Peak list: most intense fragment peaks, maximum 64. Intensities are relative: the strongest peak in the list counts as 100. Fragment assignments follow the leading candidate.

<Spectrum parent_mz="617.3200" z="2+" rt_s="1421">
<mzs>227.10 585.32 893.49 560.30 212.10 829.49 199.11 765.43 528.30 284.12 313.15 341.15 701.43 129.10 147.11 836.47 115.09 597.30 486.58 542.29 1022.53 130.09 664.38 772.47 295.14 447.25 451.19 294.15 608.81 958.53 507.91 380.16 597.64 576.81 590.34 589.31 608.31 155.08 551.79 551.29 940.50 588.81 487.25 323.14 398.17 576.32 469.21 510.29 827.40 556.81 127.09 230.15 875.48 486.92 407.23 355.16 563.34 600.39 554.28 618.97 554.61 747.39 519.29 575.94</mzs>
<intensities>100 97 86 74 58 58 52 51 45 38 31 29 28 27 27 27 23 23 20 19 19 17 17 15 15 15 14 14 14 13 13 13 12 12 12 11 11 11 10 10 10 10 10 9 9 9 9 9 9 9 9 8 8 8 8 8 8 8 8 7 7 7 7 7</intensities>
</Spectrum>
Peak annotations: 147.11 = y1+, 294.15 = y2+, 407.23 = y3+, 563.34 = y4+, 664.38 = y5+, 765.43 = y6+, 836.47 = y7+, 893.49 = y8+, 447.25 = y8++, 1022.53 = y9+, 560.30 = y10++, 588.81 = y11++, 212.10 = b3+, 341.15 = b4+, 398.17 = b5+, 469.21 = b6+, 827.40 = b9+, 129.10 = y1-H2O+, 130.09 = y1-NH3+, 230.15 = y2-CH4SO+, 701.43 = y6-CH4SO+, 772.47 = y7-CH4SO+, 829.49 = y8-CH4SO+, 875.48 = y8-H2O+, 958.53 = y9-CH4SO+, 528.30 = y10-CH4SO++, 551.29 = y10-H2O++, 556.81 = y11-CH4SO++, 323.14 = b4-H2O+, 380.16 = b5-H2O+, 451.19 = b6-H2O+, 313.15 = a4+, 585.32 = parent-CH4SO++, 608.31 = parent-H2O++, 127.09 = GP-CO internal, 155.08 = GP internal, 199.11 = PE-CO internal, 227.10 = PE internal, 284.12 = GPE internal, 355.16 = PEGA internal, 551.79 = y10-H2O++ iso1, 589.31 = y11++ iso1, 608.81 = parent-H2O++ iso1
Assignment: GGPEGATTRLM(+15.99)K [confident]
Molecular formula: C50H88N16O18S | Error: +5.8 ppm | Bond coverage: 11 of 11 | Species: Homo sapiens | Order not shown by the fragments: none

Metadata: This one is from Homo sapiens. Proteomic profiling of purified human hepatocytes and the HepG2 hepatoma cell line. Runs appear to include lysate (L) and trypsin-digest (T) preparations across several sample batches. Proteolysis was carried out with trypsin. Fragmentation = HCD.